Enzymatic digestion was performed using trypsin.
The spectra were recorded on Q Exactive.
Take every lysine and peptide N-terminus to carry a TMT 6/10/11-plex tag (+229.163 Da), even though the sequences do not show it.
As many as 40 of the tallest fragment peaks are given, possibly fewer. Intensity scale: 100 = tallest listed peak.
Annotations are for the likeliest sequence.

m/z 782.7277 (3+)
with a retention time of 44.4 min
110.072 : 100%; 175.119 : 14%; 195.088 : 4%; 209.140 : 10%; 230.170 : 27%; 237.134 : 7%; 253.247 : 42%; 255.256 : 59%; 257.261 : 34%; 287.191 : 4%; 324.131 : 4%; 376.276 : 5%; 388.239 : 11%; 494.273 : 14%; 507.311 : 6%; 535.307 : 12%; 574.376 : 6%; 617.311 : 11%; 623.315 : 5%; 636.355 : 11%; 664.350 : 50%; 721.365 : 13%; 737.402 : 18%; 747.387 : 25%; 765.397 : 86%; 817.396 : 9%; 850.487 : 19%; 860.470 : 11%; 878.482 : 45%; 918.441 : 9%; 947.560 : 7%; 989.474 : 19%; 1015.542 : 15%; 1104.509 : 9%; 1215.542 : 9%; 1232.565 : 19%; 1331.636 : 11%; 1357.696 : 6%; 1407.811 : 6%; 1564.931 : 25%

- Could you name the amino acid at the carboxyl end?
  Arginine, R.

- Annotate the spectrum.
  110.072 immonium H
175.119 y1
195.088 int GH
209.140 int HV-CO
230.170 cleaved tag
237.134 int HV
287.191 b1
324.131 int GHE
388.239 b2
494.273 y4
507.311 a3
535.307 b3
623.315 y5
636.355 a4
664.350 b4
737.402 a5
747.387 b5-H2O
765.397 b5
817.396 y7
850.487 a6
860.470 b6-H2O
878.482 b6
918.441 y8
989.474 y9
1015.542 b7
1104.509 y10
1215.542 y11-NH3
1232.565 y11
1331.636 y12
1357.696 b10

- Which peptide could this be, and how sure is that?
  GTFETIHVQDATGHEFATR 99%

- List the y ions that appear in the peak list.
  y1, y4, y5, y7, y8, y9, y10, y11 and y12.

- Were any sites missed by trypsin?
  Missed cleavages: none.

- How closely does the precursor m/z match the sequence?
  Using the theoretical m/z of 782.7274, one obtains an error of +0.4 ppm.